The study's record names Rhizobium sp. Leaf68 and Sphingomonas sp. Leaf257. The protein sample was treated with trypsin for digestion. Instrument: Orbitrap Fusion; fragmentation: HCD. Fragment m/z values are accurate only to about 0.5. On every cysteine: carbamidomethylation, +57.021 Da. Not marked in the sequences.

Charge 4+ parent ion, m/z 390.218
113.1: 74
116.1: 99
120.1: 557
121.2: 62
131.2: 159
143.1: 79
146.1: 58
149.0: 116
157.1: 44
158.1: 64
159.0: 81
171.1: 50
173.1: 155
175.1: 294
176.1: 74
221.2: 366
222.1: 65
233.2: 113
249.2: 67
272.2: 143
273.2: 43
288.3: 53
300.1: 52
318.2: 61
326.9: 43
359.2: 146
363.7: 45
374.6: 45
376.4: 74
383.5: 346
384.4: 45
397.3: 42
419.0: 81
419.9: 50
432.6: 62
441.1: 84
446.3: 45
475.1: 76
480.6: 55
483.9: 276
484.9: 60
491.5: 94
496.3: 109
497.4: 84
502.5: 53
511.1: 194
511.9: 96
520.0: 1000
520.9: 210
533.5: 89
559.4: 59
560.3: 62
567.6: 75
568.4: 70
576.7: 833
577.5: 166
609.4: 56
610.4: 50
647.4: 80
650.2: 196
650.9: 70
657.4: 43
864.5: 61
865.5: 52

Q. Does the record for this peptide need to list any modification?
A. No reportable modification.

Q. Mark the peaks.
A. 175.1 = y1 +R | 288.3 = y2 +I | 359.2 = y3 +A | 496.3 = y4 +H | 609.4 = y5 +I | 383.5 = y6 2+ +R | 441.1 = y7 2+ +D | 491.5 = y8 2+ +T | 520.0 = y9 2+ +G | 576.7 = y10 2+ +L | 650.2 = y11 2+ +F | 159.0 = b2 +AS | 397.3 = b8 2+ | 157.1 = y1-H2O | 158.1 = y1-NH3 | 131.2 = a2 | 120.1 = immonium F

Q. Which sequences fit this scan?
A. ASTFLGTDRIHAIR
Confidence in the match: 99%

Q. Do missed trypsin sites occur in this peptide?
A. No cut occurred after R9, so the count is 1.

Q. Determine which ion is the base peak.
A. Ion: y9 2+. m/z: 520.0. Corresponds to the last 9 residues (GTDRIHAIR), charge 2+.